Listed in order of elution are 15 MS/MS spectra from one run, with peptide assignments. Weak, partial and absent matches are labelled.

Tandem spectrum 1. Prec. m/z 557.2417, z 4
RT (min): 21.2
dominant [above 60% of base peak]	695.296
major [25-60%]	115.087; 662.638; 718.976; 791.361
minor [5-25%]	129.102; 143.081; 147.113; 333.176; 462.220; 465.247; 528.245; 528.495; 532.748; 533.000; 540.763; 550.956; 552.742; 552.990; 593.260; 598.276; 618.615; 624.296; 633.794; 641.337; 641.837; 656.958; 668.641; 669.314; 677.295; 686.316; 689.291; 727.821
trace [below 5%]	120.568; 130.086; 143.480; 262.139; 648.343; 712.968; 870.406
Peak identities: 115.087 a2+ | 129.102 y1-H2O+ | 130.086 y1-NH3+ | 143.081 b2+ | 147.113 y1+ | 262.139 y2+ | 333.176 y3+ | 462.220 y4+ | 532.748 prec-H3PO4++++ | 533.000 prec-H3PO4++++ isotope | 552.742 prec-H2O++++ | 552.990 prec-NH3++++ | 593.260 y5+ | 618.615 y16+++ | 656.958 y17+++ | 669.314 b13-H3PO4++ | 677.295 y12++ | 695.296 y18+++ | 718.976 y19+++ | 727.821 y13++ | 791.361 y7+
Proposed sequence: AADDRNETGRPAT[+79.9663]PTMEADK
Confidence in the match: 0.80
Alternative assignments: AADDRNET[+79.9663]GRPATPTMEADK (prob. 0.10)
Positional isomers that this scan does not fully resolve.

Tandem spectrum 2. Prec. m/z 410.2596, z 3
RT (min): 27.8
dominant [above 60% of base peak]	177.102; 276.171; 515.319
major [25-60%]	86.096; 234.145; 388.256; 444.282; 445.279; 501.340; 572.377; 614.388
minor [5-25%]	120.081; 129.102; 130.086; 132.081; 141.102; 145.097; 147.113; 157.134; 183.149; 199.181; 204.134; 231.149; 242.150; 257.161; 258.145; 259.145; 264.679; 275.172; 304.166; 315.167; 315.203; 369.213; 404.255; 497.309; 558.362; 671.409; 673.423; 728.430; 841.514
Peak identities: 86.096 imm L/I | 129.102 y1-H2O+ | 130.086 y1-NH3+ | 147.113 y1+ | 257.161 y2-H2O+ | 258.145 y2-NH3+ | 275.172 y2+ | 388.256 y3+ | 404.255 prec-H2O+++ | 501.340 y4+ | 572.377 y5+ | 673.423 y6+ | 728.430 b6+ | 841.514 b7+
Proposed sequence: KK[+57.0215]ELTALLQK
Confidence in the match: 0.35
Alternative assignments: KKE[+57.0215]LTALLQK (prob. 0.15); [+57.0215]-KKELTALLQK (prob. 0.10); K[+57.0215]KELTALLQK (prob. 0.10); anything else (prob. 0.30)
Positional isomers that this scan does not fully resolve.

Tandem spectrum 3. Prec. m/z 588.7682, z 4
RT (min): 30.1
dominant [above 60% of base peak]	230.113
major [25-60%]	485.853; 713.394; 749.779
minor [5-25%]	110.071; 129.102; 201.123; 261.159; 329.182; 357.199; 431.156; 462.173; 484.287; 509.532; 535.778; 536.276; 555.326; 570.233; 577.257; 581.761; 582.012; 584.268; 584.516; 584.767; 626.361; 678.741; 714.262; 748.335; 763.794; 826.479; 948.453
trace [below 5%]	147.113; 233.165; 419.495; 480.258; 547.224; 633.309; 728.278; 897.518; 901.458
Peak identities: 110.071 imm H | 129.102 y1-H2O+ | 147.113 y1+ | 201.123 int LS | 230.113 int SAA | 357.199 y7++ | 431.156 b7++ | 462.173 b11+++ | 484.287 y4+ | 485.853 b12+++ | 509.532 b13+++ | 547.224 b14+++ | 555.326 y5+ | 584.268 prec-H2O++++ | 584.516 prec-NH3++++ | 584.767 prec-NH3++++ isotope | 626.361 y6+ | 713.394 y7+ | 728.278 b12++ | 763.794 b13++ | 826.479 y8+ | 897.518 y9+
Proposed sequence: M[+15.9949]EES[-18.0106]RDDQHEEAALSAAHLSK
Confidence in the match: 0.20
Alternative assignments: M[+15.9949]EESRDD[-18.0106]QHEEAALSAAHLSK (prob. 0.15); M[+15.9949]EESRD[-18.0106]DQHEEAALSAAHLSK (prob. 0.15); M[+15.9949]E[-18.0106]ESRDDQHEEAALSAAHLSK (prob. 0.15); anything else (prob. 0.35)
Positional isomers that this scan does not fully resolve.

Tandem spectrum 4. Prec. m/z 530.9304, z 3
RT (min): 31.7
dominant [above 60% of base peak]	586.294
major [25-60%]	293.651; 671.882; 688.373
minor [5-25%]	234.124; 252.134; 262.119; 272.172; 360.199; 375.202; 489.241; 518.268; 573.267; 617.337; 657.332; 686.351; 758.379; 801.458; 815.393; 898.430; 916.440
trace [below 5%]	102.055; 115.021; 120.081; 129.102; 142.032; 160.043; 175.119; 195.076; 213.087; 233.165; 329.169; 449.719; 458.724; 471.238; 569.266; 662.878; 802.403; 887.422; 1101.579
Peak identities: 102.055 imm E | 120.081 imm F | 175.119 y1+ | 293.651 y5++ | 329.169 y6++ | 360.199 y3+ | 458.724 b7-H2O++ | 489.241 y4+ | 569.266 y5-NH3+ | 573.267 b4-H2O+ | 586.294 y5+ | 657.332 y6+ | 686.351 b5-H2O+ | 758.379 y7+ | 815.393 b6-H2O+ | 887.422 y8+ | 916.440 b7-H2O+
Proposed sequence: [+57.0215]-EKFEIETAPENAR
Confidence in the match: 0.30
Alternative assignments: EK[+57.0215]FEIETAPENAR (prob. 0.25); E[+57.0215]KFEIETAPENAR (prob. 0.10); EKFE[+57.0215]IETAPENAR (prob. 0.05); anything else (prob. 0.30)
Positional isomers that this scan does not fully resolve.

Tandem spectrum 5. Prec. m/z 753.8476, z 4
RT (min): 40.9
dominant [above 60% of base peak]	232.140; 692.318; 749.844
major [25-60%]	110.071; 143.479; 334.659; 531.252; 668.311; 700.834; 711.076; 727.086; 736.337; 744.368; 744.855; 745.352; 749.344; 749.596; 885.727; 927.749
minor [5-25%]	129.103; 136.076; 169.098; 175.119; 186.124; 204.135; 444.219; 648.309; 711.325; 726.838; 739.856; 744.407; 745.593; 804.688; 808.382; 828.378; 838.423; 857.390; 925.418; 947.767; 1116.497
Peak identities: 110.071 imm H | 136.076 imm Y | 175.119 y1+ | 232.140 y2+ | 334.659 y6++ | 444.219 y4+ | 531.252 y5+ | 668.311 y6+ | 739.856 y13++ | 749.344 prec-H2O++++ | 749.596 prec-NH3++++ | 749.844 prec-NH3++++ isotope | 804.688 y21+++ | 808.382 y14++ | 838.423 y8+ | 857.390 b8-H2O+ | 885.727 y24+++ | 927.749 b25+++ | 1116.497 b20++
Proposed sequence: ATK[+57.0215]GSVC[+57.0215]NSSNSFHSLNYYGIHSPDGR
Confidence in the match: 0.15
Alternative assignments: [+57.0215]-ATKGSVC[+57.0215]NSSNSFHSLNYYGIHSPDGR (prob. 0.15); anything else (prob. 0.70)
Positional isomers that this scan does not fully resolve.

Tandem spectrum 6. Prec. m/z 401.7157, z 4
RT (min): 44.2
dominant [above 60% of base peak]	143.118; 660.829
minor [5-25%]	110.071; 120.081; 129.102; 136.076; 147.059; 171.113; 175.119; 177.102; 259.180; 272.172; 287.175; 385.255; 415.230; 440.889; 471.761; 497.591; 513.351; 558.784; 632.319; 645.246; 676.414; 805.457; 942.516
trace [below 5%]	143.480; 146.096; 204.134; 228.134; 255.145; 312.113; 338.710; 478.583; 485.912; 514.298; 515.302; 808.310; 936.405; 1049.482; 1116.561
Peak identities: 110.071 imm H | 120.081 imm F | 136.076 imm Y | 143.118 a2+ | 171.113 b2+ | 175.119 y1+ | 228.134 int GIG | 255.145 y2-NH3+ | 272.172 y2+ | 312.113 int C[+71.0371]H | 338.710 y5++ | 385.255 y3+ | 440.889 y10+++ | 471.761 y7++ | 478.583 y11+++ | 497.591 y12+++ | 513.351 y4+ | 558.784 y8++ | 632.319 y9++ | 660.829 y10++ | 676.414 y5+ | 805.457 y6+ | 942.516 y7+ | 1116.561 y8+
Proposed sequence: IGIGFC[+71.0371]HEYKLPR
Confidence in the match: 0.90

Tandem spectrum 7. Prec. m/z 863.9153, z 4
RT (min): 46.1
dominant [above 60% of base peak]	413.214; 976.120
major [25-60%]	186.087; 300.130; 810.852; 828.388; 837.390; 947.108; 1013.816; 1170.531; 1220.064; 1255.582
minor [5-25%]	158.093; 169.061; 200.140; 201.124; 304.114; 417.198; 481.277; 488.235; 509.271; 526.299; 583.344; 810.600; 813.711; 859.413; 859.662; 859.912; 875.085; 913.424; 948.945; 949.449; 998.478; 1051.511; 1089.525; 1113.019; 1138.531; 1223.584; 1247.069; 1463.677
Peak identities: 158.093 a2+ | 169.061 b2-NH3+ | 186.087 b2+ | 300.130 b3+ | 304.114 int STD | 413.214 b4+ | 417.198 int ISTD | 509.271 b5-NH3+ | 526.299 b5+ | 583.344 y11++ | 859.413 prec-H2O++++ | 859.662 prec-NH3++++ | 859.912 prec-NH3++++ isotope | 1247.069 y23-H2O++
Proposed sequence: NANLISTDIAVDNDVN[-17.0265]M[+15.9949]EEDDKPGPSRPATVR
Confidence in the match: 0.30
Alternative assignments: anything else (prob. 0.70)

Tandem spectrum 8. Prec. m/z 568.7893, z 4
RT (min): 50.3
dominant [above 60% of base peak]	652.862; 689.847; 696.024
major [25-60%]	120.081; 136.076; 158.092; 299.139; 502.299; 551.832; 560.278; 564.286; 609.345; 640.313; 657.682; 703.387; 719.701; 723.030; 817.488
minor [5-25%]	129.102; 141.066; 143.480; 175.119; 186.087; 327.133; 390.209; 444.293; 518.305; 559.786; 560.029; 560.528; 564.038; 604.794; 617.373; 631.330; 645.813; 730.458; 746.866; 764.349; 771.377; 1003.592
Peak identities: 120.081 imm F | 158.092 a2+ | 175.119 y1+ | 186.087 b2+ | 390.209 y3+ | 502.299 y9++ | 518.305 y4+ | 551.832 y10++ | 564.038 prec-H2O++++ | 564.286 prec-NH3++++ | 609.345 y11++ | 617.373 y5+ | 652.862 y12++ | 657.682 y17+++ | 696.024 y18+++ | 703.387 y13++ | 719.701 y19+++ | 730.458 y6+ | 817.488 y7+ | 1003.592 y9+
Proposed sequence: NADDRFFTSDVSVSLVKNTR with an M+1 precursor
Confidence in the match: 0.99

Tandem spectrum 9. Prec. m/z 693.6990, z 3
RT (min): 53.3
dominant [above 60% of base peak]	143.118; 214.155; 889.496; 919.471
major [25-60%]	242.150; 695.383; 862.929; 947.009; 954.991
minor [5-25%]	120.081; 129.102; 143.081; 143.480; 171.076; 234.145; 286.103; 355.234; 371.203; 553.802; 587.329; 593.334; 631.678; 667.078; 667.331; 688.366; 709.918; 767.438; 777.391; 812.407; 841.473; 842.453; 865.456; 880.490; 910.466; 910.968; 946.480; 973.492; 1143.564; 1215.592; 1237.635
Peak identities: 120.081 imm F | 129.102 y1-H2O+ | 143.118 a1+ | 214.155 a2+ | 234.145 y2+ | 242.150 b2+ | 355.234 b3+ | 371.203 y3+ | 553.802 b10++ | 695.383 y6+ | 812.407 y14++ | 842.453 y7+ | 862.929 y15++ | 910.466 y16-H2O++ | 910.968 y16-H2O++ isotope | 919.471 y16++ | 946.480 y17-NH3++ | 954.991 y17++ | 973.492 y8+ | 1215.592 y10+ | 1237.635 b11+
Proposed sequence: [+57.0215]-LALTASHINQMFPNIHSK
Confidence in the match: 0.75
Alternative assignments: anything else (prob. 0.25)

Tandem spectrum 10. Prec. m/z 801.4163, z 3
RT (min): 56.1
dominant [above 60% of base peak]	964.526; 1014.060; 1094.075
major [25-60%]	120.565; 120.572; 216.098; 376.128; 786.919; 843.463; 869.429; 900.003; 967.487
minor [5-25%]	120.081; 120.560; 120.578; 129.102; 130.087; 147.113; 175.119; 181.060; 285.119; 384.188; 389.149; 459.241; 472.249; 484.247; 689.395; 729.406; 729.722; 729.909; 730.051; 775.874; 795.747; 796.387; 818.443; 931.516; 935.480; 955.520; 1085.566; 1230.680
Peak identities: 129.102 y1-H2O+ | 130.087 y1-NH3+ | 147.113 y1+ | 216.098 b2+ | 376.128 b3+ | 389.149 int C[+57.0215]VE | 689.395 y6+ | 729.406 y12++ | 729.722 y18+++ | 729.909 y12++ isotope | 730.051 y18+++ isotope | 786.919 y13++ | 795.747 prec-NH3+++ | 818.443 y7+ | 843.463 y14++ | 900.003 y15++ | 931.516 y8+ | 955.520 y16-H2O++ | 964.526 y16++ | 1014.060 y17++ | 1085.566 y18-NH3++ | 1094.075 y18++ | 1230.680 y10+
Proposed sequence: SQC[+57.0215]VELIDNINK[+57.0215]IESEGLRK
Confidence in the match: 0.75
Alternative assignments: anything else (prob. 0.25)

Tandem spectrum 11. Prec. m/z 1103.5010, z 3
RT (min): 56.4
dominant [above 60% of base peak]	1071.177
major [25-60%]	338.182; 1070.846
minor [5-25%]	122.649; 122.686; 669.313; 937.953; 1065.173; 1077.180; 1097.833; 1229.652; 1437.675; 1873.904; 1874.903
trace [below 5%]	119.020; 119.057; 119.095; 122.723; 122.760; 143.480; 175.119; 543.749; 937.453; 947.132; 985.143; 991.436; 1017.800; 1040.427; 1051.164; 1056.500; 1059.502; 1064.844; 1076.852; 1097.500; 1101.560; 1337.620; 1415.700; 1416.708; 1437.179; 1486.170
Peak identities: 175.119 y1+ | 338.182 y2+ | 543.749 b10++ | 669.313 b13-H3PO4++ | 937.453 y16++ | 937.953 y16++ isotope | 991.436 b19-H3PO4++ | 1017.800 y26+++ | 1040.427 b19++ | 1070.846 prec-H3PO4+++ | 1071.177 prec-H3PO4+++ isotope | 1097.500 prec-H2O+++ | 1097.833 prec-NH3+++ | 1101.560 y9+ | 1229.652 y10+ | 1337.620 b13-H3PO4+ | 1437.179 b27-H3PO4++ | 1437.675 b27-H3PO4++ isotope | 1486.170 b27++ | 1873.904 y16+ | 1874.903 y16+ isotope
Proposed sequence: AADDRNETGRPAT[+79.9663]PTMEADKTLTSVFDYR
Confidence in the match: 0.85
Alternative assignments: anything else (prob. 0.15)

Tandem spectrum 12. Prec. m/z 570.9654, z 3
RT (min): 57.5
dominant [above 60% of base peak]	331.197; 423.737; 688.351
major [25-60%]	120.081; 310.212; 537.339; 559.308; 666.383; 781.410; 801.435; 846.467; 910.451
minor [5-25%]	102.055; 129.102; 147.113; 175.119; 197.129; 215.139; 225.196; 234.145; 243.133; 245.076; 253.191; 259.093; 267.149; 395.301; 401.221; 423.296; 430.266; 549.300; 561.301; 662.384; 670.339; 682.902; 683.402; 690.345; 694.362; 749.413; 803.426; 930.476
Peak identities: 102.055 imm E | 129.102 y1-H2O+ | 147.113 y1+ | 197.129 int VP | 215.139 int EI-CO | 225.196 a2+ | 234.145 y2+ | 243.133 int EI | 245.076 int ED | 253.191 b2+ | 259.093 int EE | 310.212 b3+ | 331.197 y3+ | 395.301 a4+ | 401.221 y7++ | 423.296 b4+ | 430.266 y4+ | 537.339 b5+ | 559.308 y5+ | 666.383 b6+ | 670.339 y6-H2O+ | 688.351 y6+ | 781.410 b7+ | 801.435 y7+ | 910.451 b8+ | 930.476 y8+
Proposed sequence: [+26.0157]-ILGLNEDEIEEVPSK
Confidence in the match: 0.90

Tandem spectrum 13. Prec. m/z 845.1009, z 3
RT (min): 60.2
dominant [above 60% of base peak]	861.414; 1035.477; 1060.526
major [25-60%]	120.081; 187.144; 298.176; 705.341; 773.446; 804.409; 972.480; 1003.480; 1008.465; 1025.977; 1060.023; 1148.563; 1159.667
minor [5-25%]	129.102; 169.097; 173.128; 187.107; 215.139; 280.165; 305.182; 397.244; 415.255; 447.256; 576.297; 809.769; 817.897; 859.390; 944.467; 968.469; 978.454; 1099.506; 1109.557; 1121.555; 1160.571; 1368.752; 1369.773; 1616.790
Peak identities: no ion series assigned
Proposed sequence: no reliable match

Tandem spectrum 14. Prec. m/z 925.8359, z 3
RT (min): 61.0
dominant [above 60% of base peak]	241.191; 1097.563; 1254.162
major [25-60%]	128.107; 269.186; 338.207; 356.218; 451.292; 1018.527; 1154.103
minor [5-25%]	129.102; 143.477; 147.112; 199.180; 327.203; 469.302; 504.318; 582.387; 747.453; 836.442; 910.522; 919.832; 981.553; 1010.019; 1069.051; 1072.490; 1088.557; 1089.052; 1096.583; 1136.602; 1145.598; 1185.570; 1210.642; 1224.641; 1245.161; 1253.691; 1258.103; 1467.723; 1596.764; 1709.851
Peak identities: 128.107 a1+ | 129.102 y1-H2O+ | 147.112 y1+ | 241.191 a2+ | 269.186 b2+ | 327.203 int PTK | 338.207 b3-H2O+ | 356.218 b3+ | 451.292 b4-H2O+ | 469.302 b4+ | 504.318 y4+ | 582.387 b5+ | 747.453 y6+ | 836.442 y22+++ | 910.522 y7+ | 919.832 prec-H2O+++ | 981.553 y8+ | 1010.019 y17-NH3++ | 1018.527 y17++ | 1069.051 y18++ | 1088.557 y19-H2O++ | 1089.052 y19-NH3++ | 1096.583 y9+ | 1097.563 y19++ | 1136.602 b20++ | 1145.598 y20-NH3++ | 1154.103 y20++ | 1210.642 y21++ | 1224.641 y10+ | 1245.161 y22-H2O++ | 1254.162 y22++ | 1467.723 y12+ | 1596.764 y13+ | 1709.851 y14+
Proposed sequence: [+42.0106]-IISILGTPTKLENEQDAYSRPLFK
Confidence in the match: 0.85
Alternative assignments: anything else (prob. 0.15)

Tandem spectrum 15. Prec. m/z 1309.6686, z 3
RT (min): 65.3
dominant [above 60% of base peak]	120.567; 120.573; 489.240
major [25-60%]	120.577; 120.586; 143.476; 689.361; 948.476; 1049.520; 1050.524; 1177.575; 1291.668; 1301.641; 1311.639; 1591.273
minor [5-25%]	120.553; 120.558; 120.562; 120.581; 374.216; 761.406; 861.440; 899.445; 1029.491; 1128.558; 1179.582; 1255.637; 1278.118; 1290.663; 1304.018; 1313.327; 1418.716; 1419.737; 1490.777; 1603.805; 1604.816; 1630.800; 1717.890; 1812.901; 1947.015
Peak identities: 374.216 y3+ | 489.240 y4+ | 689.361 y6+ | 861.440 y8+ | 948.476 y9+ | 1049.520 y10+ | 1050.524 y10+ isotope | 1177.575 y11+ | 1290.663 y12+ | 1418.716 y13+ | 1603.805 y15+ | 1604.816 y15+ isotope | 1812.901 b17+
Proposed sequence: R[+0.9840]SEADALAQLEVGEDVKGIDIINAQLQTSTASIDAQR
Confidence in the match: 0.85
Alternative assignments: anything else (prob. 0.15)

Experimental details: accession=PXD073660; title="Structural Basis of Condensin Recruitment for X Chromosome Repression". Material from Caenorhabditis elegans was analysed. Experimental condition: treatment: BS3 cross-linking; dose: 0.5 mM BS3; extract: in-gel trypsin digest of cross-linked bands. Peptides were produced with trypsin as the protease. The experiment used Orbitrap Ascend as its mass spectrometer.